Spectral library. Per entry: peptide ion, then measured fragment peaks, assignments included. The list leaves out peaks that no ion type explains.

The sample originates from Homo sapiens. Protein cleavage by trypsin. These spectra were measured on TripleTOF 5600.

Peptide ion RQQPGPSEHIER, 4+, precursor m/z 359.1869
(86.095,88) [immonium L/I]  (101.072,88) [immonium Q]  (127.087,105) [int(PG-CO)]  (155.083,95) [int(PG)]
(157.110,94) [y1-H2O]  (175.118,128) [y1]  (268.144,88) [b2-NH3]  (285.169,372) [b2]
(341.174,88) [y9 3+]  (385.233,110) [a3]  (385.700,211) [y6 2+]  (413.224,999) [b3]
(417.246,177) [y3]  (434.222,932) [y7 2+]  (462.729,374) [y8 2+]  (511.263,660) [y9 2+]
(554.313,299) [y4]  (567.289,53) [b5]  (683.353,185) [y5]  (752.375,57) [y6-H2O]
(770.375,286) [y6]  (924.465,88) [y8]
Probability: 0.99